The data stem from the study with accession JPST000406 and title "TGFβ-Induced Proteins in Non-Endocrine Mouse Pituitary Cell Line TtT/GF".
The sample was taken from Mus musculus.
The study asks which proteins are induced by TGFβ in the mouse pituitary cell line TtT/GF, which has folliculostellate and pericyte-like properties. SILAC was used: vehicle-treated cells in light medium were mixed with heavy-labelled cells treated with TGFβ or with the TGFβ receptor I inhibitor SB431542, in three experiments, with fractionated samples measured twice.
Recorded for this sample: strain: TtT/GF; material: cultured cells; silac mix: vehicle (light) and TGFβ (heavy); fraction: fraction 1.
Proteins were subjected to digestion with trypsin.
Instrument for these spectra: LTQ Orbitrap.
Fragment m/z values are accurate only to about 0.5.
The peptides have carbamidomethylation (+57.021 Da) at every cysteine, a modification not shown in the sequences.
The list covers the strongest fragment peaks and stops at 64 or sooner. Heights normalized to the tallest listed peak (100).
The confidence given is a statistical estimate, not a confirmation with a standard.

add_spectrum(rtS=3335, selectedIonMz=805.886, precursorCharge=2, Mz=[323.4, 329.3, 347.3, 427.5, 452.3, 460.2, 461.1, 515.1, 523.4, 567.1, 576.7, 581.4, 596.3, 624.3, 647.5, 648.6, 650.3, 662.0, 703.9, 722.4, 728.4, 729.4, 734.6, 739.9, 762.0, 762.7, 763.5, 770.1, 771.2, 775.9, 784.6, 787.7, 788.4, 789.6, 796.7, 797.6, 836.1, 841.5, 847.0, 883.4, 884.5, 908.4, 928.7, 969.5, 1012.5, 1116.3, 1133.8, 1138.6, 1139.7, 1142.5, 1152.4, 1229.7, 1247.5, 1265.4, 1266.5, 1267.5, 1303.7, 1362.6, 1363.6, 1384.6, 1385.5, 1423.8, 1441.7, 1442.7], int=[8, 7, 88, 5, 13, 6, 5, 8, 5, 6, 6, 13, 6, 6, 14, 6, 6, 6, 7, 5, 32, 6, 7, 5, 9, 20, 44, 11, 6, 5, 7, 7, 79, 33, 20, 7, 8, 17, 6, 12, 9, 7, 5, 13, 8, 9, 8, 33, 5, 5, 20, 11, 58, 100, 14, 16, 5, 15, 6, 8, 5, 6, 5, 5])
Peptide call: FTDDYQLFEELGK[+6.0201]
Confidence: confident
Also possible: none
Mods: a heavy SILAC label on K13 | Formula: C68[13C]6H105N15O25 | Theoretical neutral mass: 1609.7607 Da | Matched intensity: 26% | Bonds covered: 8 of 12 | From protein: Calcium/calmodulin-dependent protein kinase type II subunit gamma (Camk2g, Q923T9) | Position in protein: 10-22 | Residues whose order the peaks leave open: F1-T2, D4-Y5, L11-K13
What each peak is: y3+ at 323.4, y4+ at 452.3, y5+ at 581.4, y6+ at 728.4, y6+ M+1 at 729.4, prec-H2O++ at 796.7, y7+ at 841.5, b7+ at 883.4, y8+ at 969.5, b8-H2O+ at 1012.5, b9-NH3+ at 1142.5, y10+ at 1247.5, y11+ at 1362.6, y11+ M+1 at 1363.6, b11-NH3+ at 1384.6, b11-NH3+ M+1 at 1385.5, b12-NH3+ at 1441.7, b12-NH3+ M+1 at 1442.7